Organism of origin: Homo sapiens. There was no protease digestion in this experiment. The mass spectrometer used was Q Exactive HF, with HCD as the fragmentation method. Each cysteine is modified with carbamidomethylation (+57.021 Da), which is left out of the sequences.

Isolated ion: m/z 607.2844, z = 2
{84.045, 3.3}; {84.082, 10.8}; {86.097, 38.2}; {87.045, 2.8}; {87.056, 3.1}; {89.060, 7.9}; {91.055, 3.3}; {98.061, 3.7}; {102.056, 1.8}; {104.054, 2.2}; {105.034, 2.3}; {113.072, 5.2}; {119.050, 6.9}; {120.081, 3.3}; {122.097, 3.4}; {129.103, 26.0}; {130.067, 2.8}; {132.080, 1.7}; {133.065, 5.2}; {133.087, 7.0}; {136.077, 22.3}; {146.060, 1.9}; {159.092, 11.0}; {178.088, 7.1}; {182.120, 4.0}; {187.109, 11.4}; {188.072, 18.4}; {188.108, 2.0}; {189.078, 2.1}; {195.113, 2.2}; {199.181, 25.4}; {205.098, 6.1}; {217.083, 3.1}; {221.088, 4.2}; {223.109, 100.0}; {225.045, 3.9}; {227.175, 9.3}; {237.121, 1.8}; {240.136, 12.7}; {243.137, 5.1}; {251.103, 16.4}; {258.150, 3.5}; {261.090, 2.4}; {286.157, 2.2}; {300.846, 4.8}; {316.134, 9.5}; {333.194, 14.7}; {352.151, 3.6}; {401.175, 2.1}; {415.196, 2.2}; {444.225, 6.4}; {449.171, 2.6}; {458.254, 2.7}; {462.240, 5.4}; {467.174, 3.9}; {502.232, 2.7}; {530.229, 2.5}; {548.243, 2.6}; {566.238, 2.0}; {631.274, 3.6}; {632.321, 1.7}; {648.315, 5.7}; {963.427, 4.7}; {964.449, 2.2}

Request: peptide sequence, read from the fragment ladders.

The precursor ion (m/z 607.2844, charge 2+) has a neutral mass of 1212.554 Da.

Series: y; read from: C-terminus; start: water plus a proton (19.018):
y1 205.098: +186.080 = W
y2 333.194: +128.096 = K
y3 462.240: +129.046 = E
y4 648.315: +186.075 = W
From the end of the y ladder to the whole peptide (MH+): 565.25 = a gap that this step does not resolve

b ladder from the N-terminus, baseline proton = 1.007:
b2 251.103: +250.096 = a mass that would fit S + Y
b3 352.151: +101.048 = T
b4 467.174: +115.023 = D
b5 566.238: +99.064 = V

What the steps support is <gap 250.096>TDVWEKW; they leave the rest open.

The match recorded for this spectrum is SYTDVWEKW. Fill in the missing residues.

- SY: calculated 250.095, observed 250.096
The peptide's calculated mass is 1212.545 Da.

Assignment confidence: secure
Fragment assignments:
205.098 y1
333.194 y2
462.240 y3
648.315 y4
251.103 b2
352.151 b3
467.174 b4
566.238 b5
444.225 y3-H2O
449.171 b4-H2O
548.243 b5-H2O
223.109 a2
217.083 TD internal
286.157 VW internal
415.196 VWE internal
502.232 TDVW internal
530.229 DVWE internal
84.045 E-H2O immonium
84.082 K-NH3 immonium
102.056 E immonium
136.077 Y immonium
159.092 W immonium